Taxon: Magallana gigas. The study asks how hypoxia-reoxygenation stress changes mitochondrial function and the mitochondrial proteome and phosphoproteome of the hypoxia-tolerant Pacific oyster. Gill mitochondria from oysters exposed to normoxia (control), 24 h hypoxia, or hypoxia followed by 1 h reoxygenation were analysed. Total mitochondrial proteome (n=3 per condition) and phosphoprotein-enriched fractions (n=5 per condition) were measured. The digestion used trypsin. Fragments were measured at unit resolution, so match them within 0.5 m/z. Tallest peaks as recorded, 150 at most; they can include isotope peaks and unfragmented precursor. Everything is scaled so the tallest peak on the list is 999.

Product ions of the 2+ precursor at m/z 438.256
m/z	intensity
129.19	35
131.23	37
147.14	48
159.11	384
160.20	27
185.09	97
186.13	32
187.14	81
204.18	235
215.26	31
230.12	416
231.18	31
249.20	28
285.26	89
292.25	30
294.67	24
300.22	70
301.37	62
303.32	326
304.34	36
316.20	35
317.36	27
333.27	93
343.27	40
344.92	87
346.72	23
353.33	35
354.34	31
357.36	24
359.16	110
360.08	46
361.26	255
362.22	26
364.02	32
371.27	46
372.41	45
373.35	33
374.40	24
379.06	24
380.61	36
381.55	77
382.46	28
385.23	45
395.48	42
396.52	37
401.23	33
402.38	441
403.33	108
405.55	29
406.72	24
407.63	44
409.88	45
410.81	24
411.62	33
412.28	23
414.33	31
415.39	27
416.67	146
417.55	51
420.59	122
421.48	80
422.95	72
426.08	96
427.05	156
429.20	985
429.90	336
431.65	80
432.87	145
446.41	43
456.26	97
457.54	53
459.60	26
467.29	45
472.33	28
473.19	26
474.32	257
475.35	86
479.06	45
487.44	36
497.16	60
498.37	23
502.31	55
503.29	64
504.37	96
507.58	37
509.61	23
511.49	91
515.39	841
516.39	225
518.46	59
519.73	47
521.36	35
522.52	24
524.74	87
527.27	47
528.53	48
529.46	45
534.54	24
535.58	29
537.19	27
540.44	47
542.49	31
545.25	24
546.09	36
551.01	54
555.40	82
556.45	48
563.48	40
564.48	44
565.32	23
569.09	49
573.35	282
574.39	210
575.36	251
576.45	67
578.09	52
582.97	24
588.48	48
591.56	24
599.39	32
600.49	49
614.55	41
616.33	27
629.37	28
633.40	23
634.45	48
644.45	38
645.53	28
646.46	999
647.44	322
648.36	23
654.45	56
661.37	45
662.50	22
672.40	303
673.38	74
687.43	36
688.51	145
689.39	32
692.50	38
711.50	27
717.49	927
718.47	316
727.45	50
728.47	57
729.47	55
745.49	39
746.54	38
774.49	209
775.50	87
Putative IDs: {"TGAMLVVGK": "99%"}
Mods: none
Theoretical neutral mass: 874.4946 Da
Cleavages seen: 8 of 8
Protein match: CUB domain-containing protein (A0A8W8LD51)
Species: Magallana gigas
Neutral mass: 874.497 Da
Stretches of unproven order: none
Explained peaks:
* 646.46 = y6+
* 429.20 = precursor-H2O++
* 717.49 = y7+
* 515.39 = y5+
* 402.38 = y4+
* 230.12 = b3+
* 159.11 = b2+
* 303.32 = y3+
* 647.44 = y6+ isotope
* 718.47 = y7+ isotope
* 672.40 = b7+
* 573.35 = b6+
* 474.32 = b5+
* 361.26 = b4+
* 204.18 = y2+
* 516.39 = y5+ isotope
* 774.49 = y8+
* 359.16 = y7++
* 403.33 = y4+ isotope
* 456.26 = b5-H2O+
* 285.26 = y3-H2O+
* 775.50 = y8+ isotope
* 475.35 = b5+ isotope
* 555.40 = b6-H2O+
* 187.14 = y2-NH3+
* 673.38 = b7+ isotope
* 654.45 = b7-H2O+
* 147.14 = y1+
* 362.22 = b4+ isotope